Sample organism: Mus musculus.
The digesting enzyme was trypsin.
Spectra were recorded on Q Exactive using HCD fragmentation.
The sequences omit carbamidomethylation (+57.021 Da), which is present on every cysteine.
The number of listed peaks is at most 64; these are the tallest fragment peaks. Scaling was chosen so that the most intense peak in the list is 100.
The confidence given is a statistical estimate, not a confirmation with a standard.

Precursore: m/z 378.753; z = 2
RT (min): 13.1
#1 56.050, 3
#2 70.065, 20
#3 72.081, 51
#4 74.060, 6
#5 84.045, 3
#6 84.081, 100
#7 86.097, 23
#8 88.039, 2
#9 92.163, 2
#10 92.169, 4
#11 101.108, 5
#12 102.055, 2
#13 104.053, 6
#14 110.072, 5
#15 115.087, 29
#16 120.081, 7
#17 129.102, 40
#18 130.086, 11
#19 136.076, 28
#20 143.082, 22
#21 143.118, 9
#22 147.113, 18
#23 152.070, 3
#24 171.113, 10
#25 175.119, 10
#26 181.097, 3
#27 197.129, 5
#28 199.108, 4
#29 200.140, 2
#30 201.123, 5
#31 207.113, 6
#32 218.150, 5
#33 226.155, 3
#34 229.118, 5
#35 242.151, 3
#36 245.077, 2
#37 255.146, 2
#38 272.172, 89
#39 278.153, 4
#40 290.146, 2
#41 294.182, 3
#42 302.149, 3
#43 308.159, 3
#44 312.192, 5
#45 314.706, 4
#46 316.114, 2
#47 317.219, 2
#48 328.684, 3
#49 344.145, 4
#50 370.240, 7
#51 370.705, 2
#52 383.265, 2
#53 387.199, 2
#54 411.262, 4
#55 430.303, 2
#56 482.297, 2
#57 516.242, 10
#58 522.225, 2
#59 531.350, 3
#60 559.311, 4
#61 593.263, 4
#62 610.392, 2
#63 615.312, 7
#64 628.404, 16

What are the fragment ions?
147.113 y1 +K, 218.150 y2 +A, 317.219 y3 +V, 430.303 y4 +L, 531.350 y5 +T, 628.404 y6 +P, 314.706 y6^2, 226.155 b2 +KP, 610.392 b6, 129.102 y1-H2O, 130.086 y1-NH3, 200.140 y2-H2O, 201.123 y2-NH3, 101.108 a1, 370.240 prec-NH3^2, 294.182 PTL-H2O internal, 312.192 PTL internal, 411.262 PTLV internal, 482.297 PTLVA internal, 70.065 imm P, 72.081 imm V, 74.060 imm T, 84.081 imm K-NH3, 86.097 imm L/I

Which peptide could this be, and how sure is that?
KPTLVAK - 0.99

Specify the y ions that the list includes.
y1, y2, y3, y4, y5 and y6.

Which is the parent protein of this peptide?
Elongation factor 1-delta (Eef1d, P57776), residues 189 to 195.